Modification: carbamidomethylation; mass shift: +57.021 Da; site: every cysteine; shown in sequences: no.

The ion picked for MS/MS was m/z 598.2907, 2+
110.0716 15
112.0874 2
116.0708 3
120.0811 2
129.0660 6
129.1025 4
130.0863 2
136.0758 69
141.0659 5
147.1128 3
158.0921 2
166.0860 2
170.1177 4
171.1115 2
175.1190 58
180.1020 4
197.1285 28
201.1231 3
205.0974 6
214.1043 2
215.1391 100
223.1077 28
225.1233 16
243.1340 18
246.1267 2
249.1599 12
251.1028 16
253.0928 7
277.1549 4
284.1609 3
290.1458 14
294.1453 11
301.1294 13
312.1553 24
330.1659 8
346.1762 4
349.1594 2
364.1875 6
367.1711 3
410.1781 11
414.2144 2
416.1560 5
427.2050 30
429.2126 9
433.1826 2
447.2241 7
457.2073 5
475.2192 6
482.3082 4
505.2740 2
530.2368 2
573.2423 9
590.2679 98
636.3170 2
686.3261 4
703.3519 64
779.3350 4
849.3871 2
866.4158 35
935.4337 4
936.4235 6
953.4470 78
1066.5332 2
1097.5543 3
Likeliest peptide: ELSYIYHDR
Match confidence: near certain, 99%
Chemical formula: C54H78N14O17; Error: -0.1 ppm; Matched intensity: 85%; Cleavages seen: 8 of 8; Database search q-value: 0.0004; Precursor neutral mass: 1194.567 Da
Fragment assignments: y1 = 175.1190, y2 = 290.1458, y3 = 427.2050, y4 = 590.2679, y5 = 703.3519, y6 = 866.4158, y7 = 953.4470, y8 = 1066.5332, b2 = 243.1340, b3 = 330.1659, y1-NH3 = 158.0921, y3-NH3 = 410.1781, y4-NH3 = 573.2423, y5-NH3 = 686.3261, y6-NH3 = 849.3871, y7-H2O = 935.4337, y7-NH3 = 936.4235, b2-H2O = 225.1233, b3-H2O = 312.1553, b4-H2O = 475.2192, a2 = 215.1391, internal LS = 201.1231, internal SY-CO = 223.1077, internal YI-CO = 249.1599, internal SY = 251.1028, internal HD = 253.0928, internal YI = 277.1549, internal YH = 301.1294, internal LSY-H2O = 346.1762, internal LSY = 364.1875, internal IYH = 414.2144, internal YHD = 416.1560, H immonium = 110.0716, R-NH3 immonium = 112.0874, Y immonium = 136.0758

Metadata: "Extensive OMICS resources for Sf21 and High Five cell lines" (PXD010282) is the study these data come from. Species in the dataset: Spodoptera frugiperda and Trichoplusia ni. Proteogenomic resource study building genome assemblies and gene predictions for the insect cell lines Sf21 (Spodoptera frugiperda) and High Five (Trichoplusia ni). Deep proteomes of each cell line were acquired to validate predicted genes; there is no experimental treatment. Sample details: strain: Sf21; material: cells; extract: tryptic peptides, high pH reversed-phase prefractionated; method: MaxQuant Andromeda peak list, HCD FTMS. Peptides were produced with trypsin as the protease. Fragment m/z values are singly charged equivalents where a charge could be assigned, and as recorded otherwise.